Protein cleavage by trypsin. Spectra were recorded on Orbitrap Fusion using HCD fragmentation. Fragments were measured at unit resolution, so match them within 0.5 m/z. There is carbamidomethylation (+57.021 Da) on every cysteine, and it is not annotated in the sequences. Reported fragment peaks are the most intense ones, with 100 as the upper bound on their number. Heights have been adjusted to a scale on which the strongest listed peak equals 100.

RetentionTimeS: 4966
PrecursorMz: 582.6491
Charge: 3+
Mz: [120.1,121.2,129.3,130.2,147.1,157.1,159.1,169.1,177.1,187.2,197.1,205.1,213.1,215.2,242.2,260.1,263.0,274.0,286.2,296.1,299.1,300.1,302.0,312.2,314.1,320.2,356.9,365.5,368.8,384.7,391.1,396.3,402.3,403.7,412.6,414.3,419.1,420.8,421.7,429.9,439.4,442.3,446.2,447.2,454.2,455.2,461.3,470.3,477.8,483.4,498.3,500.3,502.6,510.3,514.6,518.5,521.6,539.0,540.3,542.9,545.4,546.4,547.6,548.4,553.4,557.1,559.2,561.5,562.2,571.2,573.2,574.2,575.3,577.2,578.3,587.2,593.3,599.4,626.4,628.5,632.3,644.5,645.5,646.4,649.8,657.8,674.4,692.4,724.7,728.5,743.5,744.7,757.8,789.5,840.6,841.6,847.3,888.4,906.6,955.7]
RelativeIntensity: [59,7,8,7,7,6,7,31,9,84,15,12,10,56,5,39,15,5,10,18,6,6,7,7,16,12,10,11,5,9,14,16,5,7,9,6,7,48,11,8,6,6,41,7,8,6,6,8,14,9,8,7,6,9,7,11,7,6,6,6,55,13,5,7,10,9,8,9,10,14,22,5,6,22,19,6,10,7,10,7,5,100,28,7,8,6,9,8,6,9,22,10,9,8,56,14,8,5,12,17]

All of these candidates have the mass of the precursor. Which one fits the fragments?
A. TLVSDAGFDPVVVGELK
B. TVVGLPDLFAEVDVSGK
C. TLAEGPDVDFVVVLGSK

A - TLVSDAGFDPVVVGELK. Compare the matched b and y ions: 15 for A, 5 for B and 4 for C.

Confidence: 0.99
Ions assigned: 147.1 y(1), 260.1 y(2), 446.2 y(4), 545.4 y(5), 644.5 y(6), 743.5 y(7), 840.6 y(8), 420.8 y(8) 2+, 955.7 y(9), 215.2 b(2), 314.1 b(3), 587.2 b(6), 396.3 b(8) 2+, 906.6 b(9), 197.1 b(2)-H2O, 498.3 b(5)-H2O, 187.2 a(2), 286.2 a(3), 626.4 b(7)-H2O or y(6)-H2O, 120.1 imm(F), 447.2 y(4) M+1, 546.4 y(5) M+1, 645.5 y(6) M+1, 744.7 y(7) M+1, 841.6 y(8) M+1